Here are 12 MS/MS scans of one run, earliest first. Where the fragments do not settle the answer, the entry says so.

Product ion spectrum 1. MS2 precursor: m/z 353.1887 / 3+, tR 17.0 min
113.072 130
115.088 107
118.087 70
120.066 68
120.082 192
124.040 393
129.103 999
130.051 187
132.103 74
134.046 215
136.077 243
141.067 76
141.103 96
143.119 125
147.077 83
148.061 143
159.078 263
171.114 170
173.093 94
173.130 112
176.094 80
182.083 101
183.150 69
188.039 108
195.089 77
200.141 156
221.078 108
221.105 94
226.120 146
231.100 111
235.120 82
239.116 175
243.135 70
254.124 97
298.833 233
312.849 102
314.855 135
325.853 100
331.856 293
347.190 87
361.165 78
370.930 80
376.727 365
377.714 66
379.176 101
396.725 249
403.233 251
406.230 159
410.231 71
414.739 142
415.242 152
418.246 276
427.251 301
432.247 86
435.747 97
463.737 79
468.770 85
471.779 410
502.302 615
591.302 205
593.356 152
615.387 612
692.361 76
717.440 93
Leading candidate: GM[+15.9949]THIVREV
Match probability: 99%
Precursor mass error: +5.3 ppm; Backbone bonds with an ion: 6 of 8
Fragment annotation: y4 = 502.302, y5 = 615.387, y6^2 = 376.727, y7^2 = 427.251, precursor-64^3 = 331.856, y7-18^2 = 418.246, y3 = 403.233, b4-64 = 379.176, b2-64 = 141.067, y1 = 118.087

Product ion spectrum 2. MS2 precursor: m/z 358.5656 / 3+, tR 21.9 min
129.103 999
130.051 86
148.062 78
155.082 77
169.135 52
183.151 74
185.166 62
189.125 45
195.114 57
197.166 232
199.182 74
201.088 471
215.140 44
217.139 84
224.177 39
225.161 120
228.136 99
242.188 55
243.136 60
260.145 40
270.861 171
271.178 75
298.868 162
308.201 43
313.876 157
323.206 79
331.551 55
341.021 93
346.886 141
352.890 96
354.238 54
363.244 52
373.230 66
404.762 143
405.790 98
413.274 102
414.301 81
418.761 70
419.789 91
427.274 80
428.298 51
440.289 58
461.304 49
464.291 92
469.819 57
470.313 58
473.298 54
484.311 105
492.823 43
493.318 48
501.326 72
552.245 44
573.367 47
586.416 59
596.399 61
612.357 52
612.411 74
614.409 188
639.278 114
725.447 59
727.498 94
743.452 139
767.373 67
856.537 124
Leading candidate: unidentified

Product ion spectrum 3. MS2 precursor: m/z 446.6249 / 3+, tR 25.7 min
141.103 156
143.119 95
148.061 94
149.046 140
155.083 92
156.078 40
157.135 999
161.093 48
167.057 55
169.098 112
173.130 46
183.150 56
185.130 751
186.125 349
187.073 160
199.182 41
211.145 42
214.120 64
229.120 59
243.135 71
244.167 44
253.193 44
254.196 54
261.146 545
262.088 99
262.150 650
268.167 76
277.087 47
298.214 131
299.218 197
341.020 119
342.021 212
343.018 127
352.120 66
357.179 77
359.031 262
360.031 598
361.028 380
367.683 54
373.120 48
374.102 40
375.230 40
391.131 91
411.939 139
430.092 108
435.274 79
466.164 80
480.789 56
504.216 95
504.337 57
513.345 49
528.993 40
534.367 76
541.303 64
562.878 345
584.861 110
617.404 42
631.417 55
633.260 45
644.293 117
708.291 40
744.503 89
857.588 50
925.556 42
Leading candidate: NVGPLILKKKEV
Match probability: 90%
Precursor mass error: +6.5 ppm; Backbone bonds with an ion: 6 of 11
Fragment annotation: a2 = 186.125, y10^2 = 562.878, y6 = 744.503, y9^2 = 534.367, b2 = 214.120, y2-18 = 229.120, y5 = 631.417, y7 = 857.588, y3 = 375.230

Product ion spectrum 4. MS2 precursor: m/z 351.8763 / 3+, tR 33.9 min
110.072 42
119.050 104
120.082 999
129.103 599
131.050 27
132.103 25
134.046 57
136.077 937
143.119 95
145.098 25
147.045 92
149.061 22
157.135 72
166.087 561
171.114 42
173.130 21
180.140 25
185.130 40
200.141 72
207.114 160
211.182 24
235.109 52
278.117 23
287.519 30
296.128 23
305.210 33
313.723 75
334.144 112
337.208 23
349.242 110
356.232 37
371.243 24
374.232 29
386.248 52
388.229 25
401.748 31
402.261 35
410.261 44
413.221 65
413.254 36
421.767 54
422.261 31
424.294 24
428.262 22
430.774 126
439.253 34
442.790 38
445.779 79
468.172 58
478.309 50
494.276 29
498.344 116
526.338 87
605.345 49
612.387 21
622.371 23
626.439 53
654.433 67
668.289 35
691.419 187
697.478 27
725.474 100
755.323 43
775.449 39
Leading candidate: YAKGGKIGLF
Match probability: 99%
Precursor mass error: +4.9 ppm; Backbone bonds with an ion: 6 of 9
Fragment annotation: imm(F) = 120.082, imm(Y) = 136.077, y1 = 166.087, y7 = 691.419, a2 = 207.114, internal IG-28 = 143.119, y9^2 = 445.779, internal AK = 200.141, b2 = 235.109, b6 = 605.345, y8^2 = 410.261, internal IG = 171.114, b8 = 775.449, internal GGKI = 356.232, y8-17^2 = 401.748, b8^2 = 388.229, internal KGGK = 371.243

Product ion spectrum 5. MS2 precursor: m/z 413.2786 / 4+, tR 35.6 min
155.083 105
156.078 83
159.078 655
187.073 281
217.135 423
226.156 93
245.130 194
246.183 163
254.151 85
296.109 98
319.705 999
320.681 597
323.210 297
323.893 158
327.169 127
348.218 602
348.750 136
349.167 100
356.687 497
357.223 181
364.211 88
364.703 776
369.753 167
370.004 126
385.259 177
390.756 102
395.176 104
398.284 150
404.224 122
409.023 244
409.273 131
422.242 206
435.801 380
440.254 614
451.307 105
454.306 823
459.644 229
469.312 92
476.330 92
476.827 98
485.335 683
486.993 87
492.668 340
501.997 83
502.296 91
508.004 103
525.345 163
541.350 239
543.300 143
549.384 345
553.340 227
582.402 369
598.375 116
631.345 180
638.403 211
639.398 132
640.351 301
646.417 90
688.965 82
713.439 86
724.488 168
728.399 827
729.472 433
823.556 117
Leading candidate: [-17.0265]-QSKILKVIRKNLVK
Match probability: 50%
Other contenders: [-17.0265]-QSKILKVIRKNIVK, probability 50%
Fragment annotation, assuming the first: y8^2 = 485.335, b4 = 440.254, y7^2 = 435.801, y9^2 = 549.384, precursor-17^4 = 409.023, b5 = 553.340, b4-18 = 422.242, y2 = 246.183, b9^2 = 525.345, y8^3 = 323.893, precursor-17^4 M+1 = 409.273, b3 = 327.169, b3-18^2 = 155.083, b7^2 = 390.756, y8-17^2 = 476.827, b11^2 = 646.417, b13^3 = 501.997

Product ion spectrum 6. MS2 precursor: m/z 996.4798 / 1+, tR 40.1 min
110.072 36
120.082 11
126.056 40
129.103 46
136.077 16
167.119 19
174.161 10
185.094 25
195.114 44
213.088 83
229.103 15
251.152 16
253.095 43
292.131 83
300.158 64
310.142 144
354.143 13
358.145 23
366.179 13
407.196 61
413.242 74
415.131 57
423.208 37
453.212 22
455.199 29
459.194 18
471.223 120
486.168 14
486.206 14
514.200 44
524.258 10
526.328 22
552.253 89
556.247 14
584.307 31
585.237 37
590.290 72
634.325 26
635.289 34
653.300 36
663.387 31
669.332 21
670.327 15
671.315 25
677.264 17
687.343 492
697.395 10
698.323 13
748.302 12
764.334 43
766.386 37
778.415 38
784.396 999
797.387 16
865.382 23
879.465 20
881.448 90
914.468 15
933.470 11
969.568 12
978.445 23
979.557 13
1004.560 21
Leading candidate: DPPPPMETI
Match probability: 99%
Precursor mass error: +9.2 ppm; Backbone bonds with an ion: 7 of 8
Fragment annotation: y7 = 784.396, y6 = 687.343, b3 = 310.142, y8 = 881.448, internal PPPME = 552.253, b2 = 213.088, y5 = 590.290, b4 = 407.196, internal PP = 195.114, b7 = 764.334, y7-18 = 766.386, internal PPPM = 423.208, internal PPPMET = 653.300, b6 = 635.289, internal PPME = 455.199, a2 = 185.094, b8 = 865.382, internal PME = 358.145, y6-18 = 669.332, internal PP-28 = 167.119, internal PMET = 459.194, internal PM = 229.103, internal PPMET = 556.247

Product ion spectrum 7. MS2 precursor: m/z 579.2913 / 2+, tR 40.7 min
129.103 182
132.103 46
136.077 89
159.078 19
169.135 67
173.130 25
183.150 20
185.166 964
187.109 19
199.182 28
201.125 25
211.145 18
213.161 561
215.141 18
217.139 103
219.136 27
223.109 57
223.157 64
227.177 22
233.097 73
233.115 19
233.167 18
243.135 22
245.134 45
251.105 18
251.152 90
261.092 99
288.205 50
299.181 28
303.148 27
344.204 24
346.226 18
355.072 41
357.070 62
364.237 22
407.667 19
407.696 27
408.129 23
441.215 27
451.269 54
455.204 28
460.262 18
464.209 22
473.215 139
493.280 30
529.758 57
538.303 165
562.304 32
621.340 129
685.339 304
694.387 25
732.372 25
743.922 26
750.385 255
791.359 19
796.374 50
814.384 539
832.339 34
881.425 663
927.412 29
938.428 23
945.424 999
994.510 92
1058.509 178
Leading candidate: VLMEM[+15.9949]SYRL
Match probability: 99%
Precursor mass error: +5.2 ppm; Backbone bonds with an ion: 8 of 8
Fragment annotation: y7 = 945.424, a2 = 185.166, y7-64 = 881.425, b2 = 213.161, y6 = 814.384, y5 = 685.339, y6-64 = 750.385, y8 = 1058.509, y4 = 538.303, y7^2 = 473.215, y5-64 = 621.340, internal LM-28 = 217.139, internal ME = 261.092, y8-64 = 994.510, imm(Y) = 136.077, internal ME-28 = 233.097, y8^2 = 529.758, internal SY-28 = 223.109, y3 = 451.269, y2 = 288.205, y6-18 = 796.374, y1 = 132.103, internal LM = 245.134, y7-18 = 927.412, y6^2 = 407.696, y7-64^2 = 441.215, b3 = 344.204, internal MEM[+15.9949] = 408.129, y7-18^2 = 464.209, internal SY = 251.105

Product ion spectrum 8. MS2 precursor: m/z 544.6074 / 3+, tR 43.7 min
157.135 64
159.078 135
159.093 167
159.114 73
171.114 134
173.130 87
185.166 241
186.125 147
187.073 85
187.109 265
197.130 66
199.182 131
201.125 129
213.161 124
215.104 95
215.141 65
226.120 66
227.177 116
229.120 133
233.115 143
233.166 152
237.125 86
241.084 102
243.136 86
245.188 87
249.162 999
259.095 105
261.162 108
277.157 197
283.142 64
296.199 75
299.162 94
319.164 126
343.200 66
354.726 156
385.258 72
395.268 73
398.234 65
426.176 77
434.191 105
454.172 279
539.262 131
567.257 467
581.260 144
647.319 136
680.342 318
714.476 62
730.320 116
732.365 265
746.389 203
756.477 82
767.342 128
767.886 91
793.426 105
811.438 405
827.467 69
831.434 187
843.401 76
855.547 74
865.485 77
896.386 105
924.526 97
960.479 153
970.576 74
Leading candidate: PPTAKAAVEWFDGKD
Match probability: 90%
Precursor mass error: +0.8 ppm; Backbone bonds with an ion: 6 of 14
Fragment annotation: imm(W) = 159.093, y5 = 581.260, y6 = 767.342, y3 = 319.164, y7 = 896.386, y4 = 434.191, y14^2 = 767.886, b9 = 865.485

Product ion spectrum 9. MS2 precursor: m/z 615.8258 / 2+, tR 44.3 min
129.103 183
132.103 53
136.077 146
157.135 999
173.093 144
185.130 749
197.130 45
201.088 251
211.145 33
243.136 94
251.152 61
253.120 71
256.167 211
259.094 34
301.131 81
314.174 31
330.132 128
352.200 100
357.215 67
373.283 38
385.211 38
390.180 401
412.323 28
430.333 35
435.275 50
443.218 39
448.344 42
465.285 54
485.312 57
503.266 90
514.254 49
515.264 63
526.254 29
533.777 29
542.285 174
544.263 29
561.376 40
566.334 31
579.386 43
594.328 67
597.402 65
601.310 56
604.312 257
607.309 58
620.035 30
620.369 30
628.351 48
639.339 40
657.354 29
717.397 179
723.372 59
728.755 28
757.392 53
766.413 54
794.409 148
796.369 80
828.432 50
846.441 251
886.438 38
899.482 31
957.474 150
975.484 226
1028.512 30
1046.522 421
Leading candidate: ALAEEITLHYA
Match probability: 99%
Precursor mass error: +6.4 ppm; Backbone bonds with an ion: 8 of 10
Fragment annotation: a2 = 157.135, b2 = 185.130, y9 = 1046.522, y3 = 390.180, y5 = 604.312, internal AE = 201.088, y7 = 846.441, y8 = 975.484, b3 = 256.167, y6 = 717.397, y8-18 = 957.474, imm(Y) = 136.077, internal AE-28 = 173.093, internal AEE = 330.132, internal TLH = 352.200, internal EI = 243.136, y4 = 503.266, internal HY = 301.131, y2 = 253.120, a4 = 357.215, internal TLHY = 515.264, internal LH = 251.152, precursor-17^2 = 607.309, internal ITLH = 465.285, y7-18 = 828.432, b5 = 514.254, internal LAEE = 443.218, b4 = 385.211, internal EE = 259.094, internal LAE = 314.174, y9-18 = 1028.512

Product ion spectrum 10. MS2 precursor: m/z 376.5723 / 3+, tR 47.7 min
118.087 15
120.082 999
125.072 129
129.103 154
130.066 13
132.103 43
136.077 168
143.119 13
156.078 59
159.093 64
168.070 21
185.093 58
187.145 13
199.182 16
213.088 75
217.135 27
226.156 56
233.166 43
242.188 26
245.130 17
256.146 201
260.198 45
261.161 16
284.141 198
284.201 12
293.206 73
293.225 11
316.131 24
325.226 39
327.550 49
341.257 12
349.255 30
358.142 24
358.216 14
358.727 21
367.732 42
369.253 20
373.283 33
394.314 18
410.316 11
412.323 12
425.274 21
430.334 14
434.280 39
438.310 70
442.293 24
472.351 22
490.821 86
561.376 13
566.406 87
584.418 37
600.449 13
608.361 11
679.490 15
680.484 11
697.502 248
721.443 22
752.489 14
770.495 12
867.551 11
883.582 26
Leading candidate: FPWPKVLKI
Match probability: 99%
Precursor mass error: +4.2 ppm; Backbone bonds with an ion: 8 of 8
Fragment annotation: imm(F) = 120.082, y6 = 697.502, internal PW-28 = 256.146, internal PW = 284.141, internal PKVLK = 566.406, y8^2 = 490.821, internal PKVL = 438.310, imm(W) = 159.093, internal PK = 226.156, y8^3 = 327.550, y2 = 260.198, y1 = 132.103, internal PKV = 325.226, y3 = 373.283, y6^2 = 349.255, a2 = 217.135, y2-18 = 242.188, y7 = 883.582, y7^2 = 442.293, y4 = 472.351, internal PWPKVL = 721.443, b2 = 245.130, y5 = 600.449, y3^2 = 187.145, internal KVL = 341.257, internal PWPKV = 608.361

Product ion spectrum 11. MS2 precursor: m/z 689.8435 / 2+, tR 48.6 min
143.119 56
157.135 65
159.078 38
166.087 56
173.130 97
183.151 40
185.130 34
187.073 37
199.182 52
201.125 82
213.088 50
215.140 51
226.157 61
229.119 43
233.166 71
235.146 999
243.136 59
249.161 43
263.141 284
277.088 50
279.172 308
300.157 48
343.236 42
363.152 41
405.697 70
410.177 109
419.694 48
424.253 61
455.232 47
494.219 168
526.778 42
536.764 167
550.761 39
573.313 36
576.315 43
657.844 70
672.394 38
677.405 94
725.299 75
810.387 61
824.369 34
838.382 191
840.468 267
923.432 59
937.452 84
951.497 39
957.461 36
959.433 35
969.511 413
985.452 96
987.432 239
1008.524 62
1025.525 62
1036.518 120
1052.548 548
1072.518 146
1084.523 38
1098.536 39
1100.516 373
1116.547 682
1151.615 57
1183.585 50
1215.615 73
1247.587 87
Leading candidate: YVM[+15.9949]EYRELFL
Match probability: 99%
Precursor mass error: +6.2 ppm; Backbone bonds with an ion: 8 of 9
Fragment annotation: a2 = 235.146, y8 = 1116.547, y8-64 = 1052.548, y7 = 969.511, b8 = 1100.516, y2 = 279.172, b2 = 263.141, y6 = 840.468, b7 = 987.432, b7^2 = 494.219, a8 = 1072.518, b8-64 = 1036.518, b3 = 410.177, y5 = 677.405, b9 = 1247.587, y9 = 1215.615, precursor-64^2 = 657.844, internal EL = 243.136, b7-64 = 923.432, y9-64 = 1151.615, internal EL-28 = 215.140, b9-64 = 1183.585, internal M[+15.9949]E = 277.088, y7-18 = 951.497, b8^2 = 550.761, y8-18 = 1098.536, a7 = 959.433

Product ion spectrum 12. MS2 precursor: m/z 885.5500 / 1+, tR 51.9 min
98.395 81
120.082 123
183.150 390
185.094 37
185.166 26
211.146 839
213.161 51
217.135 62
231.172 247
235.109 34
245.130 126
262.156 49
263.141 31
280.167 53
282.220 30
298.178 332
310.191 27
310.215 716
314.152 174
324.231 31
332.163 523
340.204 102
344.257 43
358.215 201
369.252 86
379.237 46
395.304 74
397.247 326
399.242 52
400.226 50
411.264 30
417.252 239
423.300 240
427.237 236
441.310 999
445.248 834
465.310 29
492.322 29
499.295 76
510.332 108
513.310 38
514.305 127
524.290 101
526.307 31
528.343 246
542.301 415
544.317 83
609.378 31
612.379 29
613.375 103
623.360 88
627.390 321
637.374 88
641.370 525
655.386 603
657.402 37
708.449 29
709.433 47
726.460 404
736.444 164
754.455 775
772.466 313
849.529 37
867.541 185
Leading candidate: LPFSPLVI
Match probability: 99%
Precursor mass error: +6.3 ppm; Backbone bonds with an ion: 7 of 7
Fragment annotation: y4 = 441.310, b2 = 211.146, b4 = 445.248, b7 = 754.455, internal PLV = 310.215, b6 = 655.386, internal PFSPLV = 641.370, internal PFS = 332.163, b5 = 542.301, a7 = 726.460, a2 = 183.150, internal SPL = 298.178, internal SPLV = 397.247, a6 = 627.390, y7 = 772.466, y2 = 231.172, y5 = 528.343, y4-18 = 423.300, a4 = 417.252, b4-18 = 427.237, b3 = 358.215, precursor-18 = 867.541, internal PFS-18 = 314.152, b7-18 = 736.444, a5 = 514.305, internal PF = 245.130, imm(F) = 120.082, y5-18 = 510.332, b5-18 = 524.290, b6-18 = 637.374, internal PF-28 = 217.135, internal SPL-18 = 280.167, y2-18 = 213.161, y3 = 344.257, y6-18 = 657.402, internal SP = 185.094, internal FS = 235.109

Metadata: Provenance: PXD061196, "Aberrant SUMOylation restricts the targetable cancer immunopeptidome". The sample analysed here came from Homo sapiens. The study asks how aberrant SUMOylation shapes the HLA class-I immunopeptidome of lymphoma and other cancer cells. A panel of lymphoma cell lines was profiled by HLA-I ligandomics, and selected lines were treated with the SUMOylation inhibitor subasumstat (TAK-981), IFN-gamma or both. This deposit holds a single HLA class-I ligand run from one untreated panel cell line. The sample: strain: Karpas-1106P; material: cells (cell line); health: primary mediastinal large B-cell lymphoma; extract: HLA class-I bound peptides (W6/32 immunopurification). Protease: none. Instrument: Q Exactive (fragmentation by HCD).